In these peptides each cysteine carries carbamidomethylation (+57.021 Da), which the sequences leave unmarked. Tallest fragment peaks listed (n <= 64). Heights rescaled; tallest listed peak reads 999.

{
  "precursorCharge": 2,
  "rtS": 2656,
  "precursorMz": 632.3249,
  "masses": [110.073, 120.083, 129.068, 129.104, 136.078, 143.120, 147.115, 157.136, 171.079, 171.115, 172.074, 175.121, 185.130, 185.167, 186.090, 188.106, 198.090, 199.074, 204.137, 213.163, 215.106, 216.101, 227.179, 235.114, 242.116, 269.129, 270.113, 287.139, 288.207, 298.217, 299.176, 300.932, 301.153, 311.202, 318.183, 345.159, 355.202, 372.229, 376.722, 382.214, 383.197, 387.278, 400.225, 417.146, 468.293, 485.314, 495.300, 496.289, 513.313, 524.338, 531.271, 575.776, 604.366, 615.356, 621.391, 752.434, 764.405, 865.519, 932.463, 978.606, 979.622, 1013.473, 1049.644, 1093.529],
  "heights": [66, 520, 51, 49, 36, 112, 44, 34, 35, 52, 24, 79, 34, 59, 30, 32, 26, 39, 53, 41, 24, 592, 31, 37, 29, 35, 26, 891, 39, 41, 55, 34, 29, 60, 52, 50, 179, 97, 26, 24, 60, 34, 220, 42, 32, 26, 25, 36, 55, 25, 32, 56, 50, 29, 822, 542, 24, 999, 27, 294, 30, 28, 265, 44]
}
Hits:
  AVDDVNLNFEK, probability 80%
  none of these, probability 20%
Explained peaks: y1 147.115; y6 764.405; y9 1093.529; b2 171.115; a2 143.120; imm(F) 120.083

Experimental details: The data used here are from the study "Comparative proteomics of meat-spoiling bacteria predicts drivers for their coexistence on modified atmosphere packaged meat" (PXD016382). Experimental condition: material: bacterial cells; medium: meat simulation medium; time: exponential growth phase. Enzyme used for proteolysis: trypsin. Instrument: Q Exactive HF-X, HCD.